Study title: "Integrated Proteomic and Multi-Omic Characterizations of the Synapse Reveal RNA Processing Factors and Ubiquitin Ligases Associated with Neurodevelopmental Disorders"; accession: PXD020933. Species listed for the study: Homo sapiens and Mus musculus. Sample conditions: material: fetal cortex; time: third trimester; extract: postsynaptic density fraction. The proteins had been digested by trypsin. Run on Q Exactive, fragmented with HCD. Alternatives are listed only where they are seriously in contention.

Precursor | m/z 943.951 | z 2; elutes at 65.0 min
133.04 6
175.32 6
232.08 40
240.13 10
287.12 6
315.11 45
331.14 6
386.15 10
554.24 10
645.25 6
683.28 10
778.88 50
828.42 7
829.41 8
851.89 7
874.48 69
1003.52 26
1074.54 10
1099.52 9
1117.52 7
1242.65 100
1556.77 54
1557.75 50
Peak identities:
  1242.65 y_12
  874.48 y_8
  1556.77 y_15
  778.88 y_15²⁺
  315.11 internal-PGC[Carbamidomethyl]
  232.08 b_2
  1003.52 y_9
  386.15 internal-GC[Carbamidomethyl]PA
  554.24 internal-PGC[Carbamidomethyl]PAA
  240.13 internal-PAA
  828.42 y_16²⁺
  645.25 b_6
  331.14 b_3
  133.04 C(cam) immonium
Rank 1: AC[Carbamidomethyl]VPGC[Carbamidomethyl]PAAEPSPASFLR [0.90]
Molecular formula: C81H127N23O25S2
Theoretical neutral mass: 1885.8815 Da
Explained intensity: 80%
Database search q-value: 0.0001
Precursor neutral mass: 1885.887 Da
Residues whose order the peaks leave open: A1-C2, P4-C6, P7-A9, P11-R18